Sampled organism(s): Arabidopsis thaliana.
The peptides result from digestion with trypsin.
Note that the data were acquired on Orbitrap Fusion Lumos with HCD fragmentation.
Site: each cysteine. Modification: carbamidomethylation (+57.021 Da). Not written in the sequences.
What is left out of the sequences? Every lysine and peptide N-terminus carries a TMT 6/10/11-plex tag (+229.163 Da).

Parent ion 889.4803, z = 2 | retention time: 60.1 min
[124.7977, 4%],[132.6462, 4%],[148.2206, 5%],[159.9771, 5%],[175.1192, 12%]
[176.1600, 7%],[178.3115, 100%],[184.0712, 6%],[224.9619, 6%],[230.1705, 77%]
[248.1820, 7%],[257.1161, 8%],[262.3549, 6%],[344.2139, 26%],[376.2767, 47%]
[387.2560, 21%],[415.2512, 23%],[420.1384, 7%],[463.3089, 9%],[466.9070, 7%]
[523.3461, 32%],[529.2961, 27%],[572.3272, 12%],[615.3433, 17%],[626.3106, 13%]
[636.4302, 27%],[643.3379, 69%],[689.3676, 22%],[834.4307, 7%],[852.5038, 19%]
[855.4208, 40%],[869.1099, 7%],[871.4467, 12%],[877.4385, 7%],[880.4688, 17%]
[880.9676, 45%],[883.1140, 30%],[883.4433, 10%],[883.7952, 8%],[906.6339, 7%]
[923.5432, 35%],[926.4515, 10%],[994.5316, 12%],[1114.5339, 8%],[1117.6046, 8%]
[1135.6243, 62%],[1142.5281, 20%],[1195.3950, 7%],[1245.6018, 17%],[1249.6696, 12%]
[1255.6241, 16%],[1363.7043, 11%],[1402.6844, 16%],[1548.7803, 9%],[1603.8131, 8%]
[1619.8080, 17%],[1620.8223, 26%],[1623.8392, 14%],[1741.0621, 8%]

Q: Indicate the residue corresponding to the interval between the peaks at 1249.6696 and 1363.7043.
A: Delta = 114.0347; match: asparagine (N) (residue mass 114.0429).

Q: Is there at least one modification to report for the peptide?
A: The answer is no.

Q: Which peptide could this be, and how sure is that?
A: NANNPDASELFK (prob. 0.99)

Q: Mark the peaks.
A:
mz,ion
230.1705,tag ion
344.2139,b1
376.2767,y1
387.2560,a2
415.2512,b2
523.3461,y2
529.2961,b3
615.3433,a4
626.3106,b4-NH3
636.4302,y3
643.3379,b4
852.5038,y5
855.4208,b6
880.4688,parent-H2O++
880.9676,parent-NH3++
923.5432,y6
926.4515,b7
1114.5339,a9
1117.6046,y8-H2O
1135.6243,y8
1142.5281,b9
1249.6696,y9
1255.6241,b10
1363.7043,y10
1402.6844,b11

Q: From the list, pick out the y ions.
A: y1, y2, y3, y5, y6, y8, y9 and y10.

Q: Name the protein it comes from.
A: Chaperone protein dnaJ 15 (ATJ15, Q9ZSY2), residues 49 to 60; the same sequence is also encoded elsewhere (other genes: 3).

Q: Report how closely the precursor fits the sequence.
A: A theoretical m/z of 889.4779 puts the error at +2.7 ppm.

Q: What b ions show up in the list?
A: b1, b2, b3, b4, b6, b7, b9, b10 and b11.